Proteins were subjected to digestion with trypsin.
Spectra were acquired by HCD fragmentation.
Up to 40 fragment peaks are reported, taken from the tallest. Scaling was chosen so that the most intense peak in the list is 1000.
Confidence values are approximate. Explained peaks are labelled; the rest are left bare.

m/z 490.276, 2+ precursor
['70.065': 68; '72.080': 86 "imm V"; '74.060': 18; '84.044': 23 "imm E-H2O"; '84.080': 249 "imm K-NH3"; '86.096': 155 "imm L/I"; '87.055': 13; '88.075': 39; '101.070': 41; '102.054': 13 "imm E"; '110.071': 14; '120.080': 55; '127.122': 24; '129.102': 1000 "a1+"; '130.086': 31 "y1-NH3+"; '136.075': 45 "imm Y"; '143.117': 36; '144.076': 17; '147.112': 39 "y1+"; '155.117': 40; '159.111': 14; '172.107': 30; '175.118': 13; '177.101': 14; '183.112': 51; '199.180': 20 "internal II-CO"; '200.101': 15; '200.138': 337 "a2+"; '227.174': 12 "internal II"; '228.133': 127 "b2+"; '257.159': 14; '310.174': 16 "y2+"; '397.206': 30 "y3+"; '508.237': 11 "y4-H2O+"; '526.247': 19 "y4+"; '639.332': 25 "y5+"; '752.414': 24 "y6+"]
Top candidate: (cam)-VAIIESYK (prob. 70%)
Measured neutral mass: 978.537 Da